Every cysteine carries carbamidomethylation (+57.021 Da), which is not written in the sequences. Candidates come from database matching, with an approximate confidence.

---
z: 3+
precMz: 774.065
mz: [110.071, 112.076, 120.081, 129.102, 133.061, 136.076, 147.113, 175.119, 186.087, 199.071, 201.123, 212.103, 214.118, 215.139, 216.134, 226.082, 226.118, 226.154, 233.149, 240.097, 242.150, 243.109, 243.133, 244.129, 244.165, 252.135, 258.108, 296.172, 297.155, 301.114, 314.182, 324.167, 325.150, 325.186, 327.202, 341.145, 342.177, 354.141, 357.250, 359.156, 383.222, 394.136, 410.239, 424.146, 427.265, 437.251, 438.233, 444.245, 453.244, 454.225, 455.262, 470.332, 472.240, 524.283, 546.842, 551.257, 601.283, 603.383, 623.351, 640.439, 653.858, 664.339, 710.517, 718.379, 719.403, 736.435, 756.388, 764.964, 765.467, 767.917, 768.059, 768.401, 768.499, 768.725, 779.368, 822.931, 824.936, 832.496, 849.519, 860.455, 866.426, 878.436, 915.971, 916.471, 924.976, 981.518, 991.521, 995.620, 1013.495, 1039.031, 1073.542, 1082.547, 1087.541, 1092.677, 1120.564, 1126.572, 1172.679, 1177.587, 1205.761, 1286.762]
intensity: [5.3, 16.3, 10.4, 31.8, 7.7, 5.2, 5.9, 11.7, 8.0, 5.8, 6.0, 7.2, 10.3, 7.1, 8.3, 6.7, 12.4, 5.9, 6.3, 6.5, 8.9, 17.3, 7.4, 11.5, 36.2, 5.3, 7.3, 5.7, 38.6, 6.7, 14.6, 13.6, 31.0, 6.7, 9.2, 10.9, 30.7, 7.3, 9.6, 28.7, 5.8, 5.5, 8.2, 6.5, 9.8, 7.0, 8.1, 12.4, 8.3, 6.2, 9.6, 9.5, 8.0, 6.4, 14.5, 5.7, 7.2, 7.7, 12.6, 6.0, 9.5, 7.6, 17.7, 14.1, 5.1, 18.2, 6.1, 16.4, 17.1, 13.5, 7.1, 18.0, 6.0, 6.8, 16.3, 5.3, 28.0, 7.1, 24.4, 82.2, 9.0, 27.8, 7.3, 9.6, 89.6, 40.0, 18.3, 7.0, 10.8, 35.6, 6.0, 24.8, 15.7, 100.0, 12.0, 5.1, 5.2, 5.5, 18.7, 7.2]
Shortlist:
1) K[Formyl]SDLEANVEALVEESSFLRR: 0.90
Modified residues: formylation on K1
Chemical formula: C99H162N28O36
Monoisotopic mass: 2319.1707 Da
Backbone bonds with an ion: 11 of 19
From protein: Keratin, type II cuticular Hb5 (KRT85, P78386)
Protein positions: 239-258
Precursor neutral mass: 2319.173 Da
Stretches of unproven order: A10-E14, S15-R19
Ion assignments:
120.081 imm. F
129.102 a(1)+
175.119 y(1)+
216.134 a(2)+
226.118 b(2)-H2O+
244.129 b(2)+
341.145 b(3)-H2O+
359.156 b(3)+
383.222 y(6)++
444.245 a(4)+
454.225 b(4)-H2O+
472.240 b(4)+
601.283 b(5)+
653.858 y(11)++
718.379 y(12)++
767.917 y(13)++
768.059 p-H2O+++
824.936 y(14)++
860.455 y(15)++
915.971 y(16)-H2O++
916.471 y(16)-H2O++ iso1
924.976 y(16)++
981.518 y(17)++
1039.031 y(18)++
1073.542 b(19)++
1082.547 y(19)++

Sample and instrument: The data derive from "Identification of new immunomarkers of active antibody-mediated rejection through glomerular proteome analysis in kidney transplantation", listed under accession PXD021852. organism=Homo sapiens. Experimental condition: material: laser-microdissected glomeruli from FFPE kidney allograft biopsy. Peptides were generated by digestion with trypsin. The instrument in this experiment was Orbitrap Fusion Lumos.